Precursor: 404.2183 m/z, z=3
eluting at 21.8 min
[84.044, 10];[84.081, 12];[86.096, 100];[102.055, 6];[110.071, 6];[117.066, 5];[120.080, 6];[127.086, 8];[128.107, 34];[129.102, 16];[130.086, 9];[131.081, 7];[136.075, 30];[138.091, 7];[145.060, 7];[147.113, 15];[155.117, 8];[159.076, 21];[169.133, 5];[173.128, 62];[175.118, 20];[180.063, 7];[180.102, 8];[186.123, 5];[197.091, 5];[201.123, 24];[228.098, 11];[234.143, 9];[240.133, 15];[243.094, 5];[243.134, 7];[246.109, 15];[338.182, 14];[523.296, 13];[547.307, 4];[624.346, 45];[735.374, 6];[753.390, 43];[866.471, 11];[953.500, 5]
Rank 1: VTGSLETK[Carbamidomethyl]YR, strong
Mods: carbamidomethylation on K8
Formula: C52H87N15O18
Calculated mass: 1209.6354 Da
Backbone bonds with an ion: 8 of 9
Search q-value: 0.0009
Protein match: Non-selective voltage-gated ion channel VDAC1 (VDAC1, P21796)
Residues: 54-63
Protein's organism: Homo sapiens
Precursor neutral mass: 1209.633 Da
Order not shown by the fragments: V1-T2
Marked peaks:
[84.044, 10] = Imm-E-H2O;[84.081, 12] = n/a;[86.096, 100] = Imm-L/I;[102.055, 6] = Imm-E;[110.071, 6] = n/a;[117.066, 5] = int GS-CO;[120.080, 6] = n/a;[127.086, 8] = n/a;[128.107, 34] = n/a;[129.102, 16] = n/a;[130.086, 9] = n/a;[131.081, 7] = int TG-CO;[136.075, 30] = Imm-Y;[138.091, 7] = n/a;[145.060, 7] = int GS;[147.113, 15] = n/a;[155.117, 8] = n/a;[159.076, 21] = int TG;[169.133, 5] = n/a;[173.128, 62] = a2;[175.118, 20] = y1;[180.063, 7] = n/a;[180.102, 8] = n/a;[186.123, 5] = n/a;[197.091, 5] = n/a;[201.123, 24] = b2;[228.098, 11] = int TGS-H2O;[234.143, 9] = n/a;[240.133, 15] = b3-H2O;[243.094, 5] = n/a;[243.134, 7] = int LE;[246.109, 15] = int TGS;[338.182, 14] = y2;[523.296, 13] = y3;[547.307, 4] = n/a;[624.346, 45] = y4;[735.374, 6] = y5-H2O;[753.390, 43] = y5;[866.471, 11] = y6;[953.500, 5] = y7

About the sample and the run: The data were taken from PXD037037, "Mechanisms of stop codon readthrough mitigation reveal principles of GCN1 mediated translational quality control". Species listed for the study: Caenorhabditis elegans and Homo sapiens. Protease: trypsin. Fragmentation: HCD; instrument: Q Exactive HF.